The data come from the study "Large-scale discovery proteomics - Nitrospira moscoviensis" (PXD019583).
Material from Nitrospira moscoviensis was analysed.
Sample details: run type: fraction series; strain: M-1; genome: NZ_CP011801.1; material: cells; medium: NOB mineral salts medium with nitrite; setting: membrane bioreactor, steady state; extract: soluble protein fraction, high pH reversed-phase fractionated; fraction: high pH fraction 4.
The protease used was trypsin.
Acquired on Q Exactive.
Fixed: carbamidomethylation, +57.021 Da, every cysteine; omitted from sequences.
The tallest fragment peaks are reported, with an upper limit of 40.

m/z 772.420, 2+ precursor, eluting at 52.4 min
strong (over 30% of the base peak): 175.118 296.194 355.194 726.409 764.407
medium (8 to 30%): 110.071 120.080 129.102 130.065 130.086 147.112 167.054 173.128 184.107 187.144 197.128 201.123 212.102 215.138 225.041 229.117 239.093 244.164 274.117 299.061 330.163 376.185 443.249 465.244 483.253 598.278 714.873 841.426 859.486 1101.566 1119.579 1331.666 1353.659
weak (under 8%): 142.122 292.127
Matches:
1) LTVEFIDPEKQPK (confidence 99%)
Chemical formula: C71H114N16O22
Calculated mass: 1542.8294 Da
Intensity explained: 46%
Bonds covered: 6 of 12
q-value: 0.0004
Protein match: Uncharacterized protein (NITMOv2_1173, A0A0K2G9R6)
Observed mass: 1542.825 Da
Order taken from the database: L1-T2, V3-E4, F5-I6, P8-Q11
Labelled peaks:
120.08	imm. F
129.10	y1-H2O
130.09	y1-NH3
147.11	y1
187.14	a2
197.13	b2-H2O
215.14	b2
244.16	y2
296.19	b3-H2O
330.16	internal TVE
355.19	y3-NH3
376.19	internal VEF
443.25	b4
483.25	internal PEKQ
726.41	y6
841.43	y7